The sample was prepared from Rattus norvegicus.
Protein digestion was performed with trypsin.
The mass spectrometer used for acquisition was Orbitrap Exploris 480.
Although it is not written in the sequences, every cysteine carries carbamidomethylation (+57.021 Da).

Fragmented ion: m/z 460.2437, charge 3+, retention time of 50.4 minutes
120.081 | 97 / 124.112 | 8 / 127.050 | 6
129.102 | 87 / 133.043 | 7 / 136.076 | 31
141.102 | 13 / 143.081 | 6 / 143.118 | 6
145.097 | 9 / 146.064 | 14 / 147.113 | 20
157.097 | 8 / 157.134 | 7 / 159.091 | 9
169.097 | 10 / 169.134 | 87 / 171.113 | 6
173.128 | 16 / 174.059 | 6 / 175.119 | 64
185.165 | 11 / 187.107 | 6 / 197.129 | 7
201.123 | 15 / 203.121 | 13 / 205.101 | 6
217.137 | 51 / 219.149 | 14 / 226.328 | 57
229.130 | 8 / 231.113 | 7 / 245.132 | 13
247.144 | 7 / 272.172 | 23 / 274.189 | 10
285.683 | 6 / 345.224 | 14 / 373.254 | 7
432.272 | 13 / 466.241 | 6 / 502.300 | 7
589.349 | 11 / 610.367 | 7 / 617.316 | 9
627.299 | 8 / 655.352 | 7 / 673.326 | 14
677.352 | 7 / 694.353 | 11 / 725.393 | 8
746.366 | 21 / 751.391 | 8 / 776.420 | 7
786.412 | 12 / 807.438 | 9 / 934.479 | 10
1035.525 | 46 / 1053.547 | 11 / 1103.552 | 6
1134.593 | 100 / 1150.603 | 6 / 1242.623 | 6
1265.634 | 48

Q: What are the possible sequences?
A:
1) LMVTMLTERER, 99%

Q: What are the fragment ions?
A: 1134.593 -> y9; 175.119 -> y1; 217.137 -> a2; 1265.634 -> y10; 1035.525 -> y8; 673.326 -> y5-NH3; 245.132 -> b2; 786.412 -> y6-NH3; 934.479 -> y7
Probable second peptide in the scan: LKNEIPNSHILDQYR, charge 4, m/z 460.75; its peaks: 466.241 -> y3; 694.353 -> y5; 807.438 -> y6; 1242.623 -> y10